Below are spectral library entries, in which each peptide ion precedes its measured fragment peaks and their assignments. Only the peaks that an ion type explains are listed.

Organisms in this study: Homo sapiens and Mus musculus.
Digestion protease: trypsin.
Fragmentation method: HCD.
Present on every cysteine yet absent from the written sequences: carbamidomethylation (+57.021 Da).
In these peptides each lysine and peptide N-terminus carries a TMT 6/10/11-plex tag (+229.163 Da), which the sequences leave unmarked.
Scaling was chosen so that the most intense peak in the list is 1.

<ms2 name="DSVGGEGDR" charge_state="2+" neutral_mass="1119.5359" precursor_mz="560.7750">
<mz_array>112.086 158.092 175.118 230.170 330.140 345.197 347.166 432.230 503.300 531.298 588.322 590.250 645.345 689.327 774.383 776.351 946.430</mz_array>
<intensity_array>0.11 0.13 1.00 0.58 0.11 0.28 0.19 0.12 0.17 0.16 0.12 0.10 0.17 0.10 0.25 0.38 0.24</intensity_array>
<label>"imm(R-17)" "y1-17" "y1" "cleaved tag" "y3-17" "b1" "y3" "b2" "a3" "b3" "b4" "y6" "b5" "y7" "b6" "y8" "b8"</label>
</ms2>
Posterior probability: 0.99

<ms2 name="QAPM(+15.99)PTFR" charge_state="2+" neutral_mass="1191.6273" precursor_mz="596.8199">
<mz_array>120.081 158.092 175.119 230.170 305.161 322.188 330.234 358.229 401.271 406.207 429.266 498.325 503.261 520.288 526.318 564.822 609.355 700.377 771.413 807.454</mz_array>
<intensity_array>0.04 0.04 0.16 0.24 0.05 0.03 0.14 0.25 0.05 0.02 0.23 0.05 0.08 0.05 0.03 1.00 0.15 0.15 0.11 0.05</intensity_array>
<label>"imm(F)" "y1-17" "y1" "cleaved tag" "y2-17" "y2" "a1" "b1" "a2" "y3-17" "b2" "a3" "y4-17" "y4" "b3" "precursor-64^2+" "b4-64" "y6-64" "y7-64" "b6-64"</label>
</ms2>
Posterior probability: 0.99

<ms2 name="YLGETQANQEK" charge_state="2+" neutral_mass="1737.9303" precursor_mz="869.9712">
<mz_array>230.170 365.239 376.276 393.234 478.321 505.320 506.321 563.339 633.379 664.388 692.383 747.421 793.431 818.462 860.971 861.455 893.496 921.479 992.529 1106.566 1233.630</mz_array>
<intensity_array>1.00 0.24 0.28 0.39 0.05 0.09 0.16 0.08 0.09 0.07 0.19 0.12 0.06 0.08 0.08 0.08 0.04 0.07 0.07 0.06 0.08</intensity_array>
<label>"cleaved tag" "a1" "y1" "b1" "a2" "y2" "b2" "b3" "y3" "a4" "b4" "y4" "b5" "y5" "precursor-18^2+" "precursor-17^2+" "a6" "b6" "b7" "b8" "y9"</label>
</ms2>
Posterior probability: 0.99

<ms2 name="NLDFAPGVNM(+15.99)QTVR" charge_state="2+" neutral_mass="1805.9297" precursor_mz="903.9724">
<mz_array>158.092 175.118 230.169 274.186 316.218 344.212 358.208 368.191 429.302 457.296 486.271 503.294 544.322 572.323 586.330 691.395 700.373 719.392 762.430 790.429 871.972 887.479 944.504 953.516 1015.575 1017.517 1024.551 1043.577 1157.625 1171.619 1286.645 1399.737</mz_array>
<intensity_array>0.04 0.32 0.72 0.07 0.13 0.52 0.04 0.11 0.12 0.14 0.08 0.09 0.04 1.00 0.05 0.11 0.04 0.43 0.12 0.66 0.93 0.04 0.14 0.55 0.08 0.05 0.19 0.08 0.05 0.49 0.18 0.10</intensity_array>
<label>"y1-17" "y1" "cleaved tag" "y2" "a1" "b1" "y3-17" "internal-PGVN" "a2" "b2" "y4-17" "y4" "a3" "b3" "y5-64" "a4" "y6-64" "b4" "a5" "b5" "precursor-64^2+" "b6" "b7" "y9-64" "a8" "y9" "y10-64" "b8" "b9" "y11-64" "b10-18" "y13-64"</label>
</ms2>
Posterior probability: 0.99

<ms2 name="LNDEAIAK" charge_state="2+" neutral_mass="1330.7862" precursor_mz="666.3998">
<mz_array>230.170 315.259 343.254 376.276 447.313 560.398 572.325 631.435 657.887 701.371 760.480 772.406 885.489 956.529 989.544</mz_array>
<intensity_array>1.00 0.07 0.07 0.27 0.10 0.05 0.12 0.04 0.14 0.05 0.05 0.07 0.05 0.08 0.05</intensity_array>
<label>"cleaved tag" "a1" "b1" "y1" "y2" "y3" "b3" "y4" "precursor-17^2+" "b4" "y5" "b5" "b6" "b7" "y7"</label>
</ms2>
Posterior probability: 0.98